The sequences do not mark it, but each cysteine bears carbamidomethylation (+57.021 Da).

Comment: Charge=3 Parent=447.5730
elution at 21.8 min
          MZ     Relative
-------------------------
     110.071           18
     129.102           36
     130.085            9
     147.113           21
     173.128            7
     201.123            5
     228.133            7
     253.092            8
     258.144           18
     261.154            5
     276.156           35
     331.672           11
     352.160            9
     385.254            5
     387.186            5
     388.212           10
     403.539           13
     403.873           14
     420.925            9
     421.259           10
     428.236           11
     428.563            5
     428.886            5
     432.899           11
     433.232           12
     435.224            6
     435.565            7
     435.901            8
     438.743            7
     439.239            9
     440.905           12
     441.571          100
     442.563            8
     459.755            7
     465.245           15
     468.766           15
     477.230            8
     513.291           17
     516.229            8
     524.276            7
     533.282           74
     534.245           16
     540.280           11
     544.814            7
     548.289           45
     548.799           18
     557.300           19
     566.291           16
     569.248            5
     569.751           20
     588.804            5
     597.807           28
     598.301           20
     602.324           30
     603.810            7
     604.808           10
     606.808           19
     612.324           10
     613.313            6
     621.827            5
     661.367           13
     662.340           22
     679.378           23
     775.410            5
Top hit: HDVLTLKEEEK, probability 0.99
Modifications: none
Elemental formula: C58H97N15O21
Theoretical neutral mass: 1339.6983 Da
Intensity explained: 64%
Cleavages seen: 10 of 10
Measured neutral mass: 1339.697 Da
Identified fragments: 110.07 Imm-H, 129.10 y1-H2O, 130.09 y1-NH3, 147.11 y1, 253.09 b2, 258.14 y2-H2O, 276.16 y2, 331.67 y5^2, 352.16 b3, 387.19 y3-H2O, 388.21 y6^2, 438.74 y7^2, 441.57 prec-H2O^3, 459.76 b8-H2O^2, 465.25 b4, 468.77 b8^2, 516.23 y4-H2O, 524.28 b9-H2O^2, 533.28 b9^2, 534.25 y4, 544.81 y9^2, 548.29 b5-H2O, 566.29 b5, 588.80 b10-H2O^2, 597.81 b10^2, 602.32 y10^2, 661.37 b6-H2O, 662.34 y5, 679.38 b6, 775.41 y6

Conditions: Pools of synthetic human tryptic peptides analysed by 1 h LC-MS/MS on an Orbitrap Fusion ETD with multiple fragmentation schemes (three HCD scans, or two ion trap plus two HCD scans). The sample: run type: standard. Fragmented by HCD. The sample consists of synthetic peptides.